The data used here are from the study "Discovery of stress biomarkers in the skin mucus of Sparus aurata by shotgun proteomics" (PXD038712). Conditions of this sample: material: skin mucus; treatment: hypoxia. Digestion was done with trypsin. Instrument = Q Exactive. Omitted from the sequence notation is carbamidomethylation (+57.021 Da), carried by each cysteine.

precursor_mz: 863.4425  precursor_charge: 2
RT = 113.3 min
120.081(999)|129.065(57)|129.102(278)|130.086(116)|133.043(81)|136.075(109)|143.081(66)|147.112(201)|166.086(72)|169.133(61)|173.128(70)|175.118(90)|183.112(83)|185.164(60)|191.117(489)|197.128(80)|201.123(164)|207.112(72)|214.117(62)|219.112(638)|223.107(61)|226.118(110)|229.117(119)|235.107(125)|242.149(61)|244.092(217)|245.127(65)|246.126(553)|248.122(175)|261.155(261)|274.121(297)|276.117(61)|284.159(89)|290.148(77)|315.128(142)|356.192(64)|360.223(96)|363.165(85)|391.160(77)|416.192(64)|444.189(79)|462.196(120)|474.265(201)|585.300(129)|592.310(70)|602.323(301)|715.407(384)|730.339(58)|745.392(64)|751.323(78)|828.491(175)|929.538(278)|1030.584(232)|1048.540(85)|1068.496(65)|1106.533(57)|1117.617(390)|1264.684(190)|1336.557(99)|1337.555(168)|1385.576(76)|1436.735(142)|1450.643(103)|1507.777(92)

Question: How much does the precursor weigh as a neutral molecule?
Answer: 1724.870 Da, from (m/z − 1.00728) × 2.

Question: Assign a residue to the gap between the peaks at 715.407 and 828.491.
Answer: The match is leucine or isoleucine (L/I): gap 113.084, residue mass 113.084.

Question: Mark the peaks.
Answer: 147.112 -> y1; 261.155 -> y2; 360.223 -> y3; 474.265 -> y4; 602.323 -> y5; 715.407 -> y6; 828.491 -> y7; 929.538 -> y8; 1030.584 -> y9; 1117.617 -> y10; 1264.684 -> y11; 1436.735 -> y13; 1507.777 -> y14; 219.112 -> b2; 290.148 -> b3; 462.196 -> b5; 129.102 -> y1-H2O; 130.086 -> y1-NH3; 585.300 -> y5-NH3; 444.189 -> b5-H2O; 191.117 -> a2; 129.065 -> int. AG; 143.081 -> int. AA; 207.112 -> int. FS-CO; 214.117 -> int. NV; 235.107 -> int. FS; 242.149 -> int. IQ; 244.092 -> int. AGD; 315.128 -> int. AAGD; 356.192 -> int. IQN; 391.160 -> int. AGDF; 120.081 -> Imm-F

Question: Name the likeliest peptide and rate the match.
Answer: FAAGDFSTTIIQNVNK
Estimated confidence: 99%

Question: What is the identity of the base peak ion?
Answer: That's Imm-F at m/z 120.081, in other words the immonium ion of phenylalanine.

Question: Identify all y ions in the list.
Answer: y1, y2, y3, y4, y5, y6, y7, y8, y9, y10, y11, y13 and y14.

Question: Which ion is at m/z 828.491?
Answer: The ion y7 accounts for m/z 828.491: the last 7 residues (IIQNVNK), charge 1+.

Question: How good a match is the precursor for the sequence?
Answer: The deviation from the calculated m/z of 863.4440 is -1.7 ppm.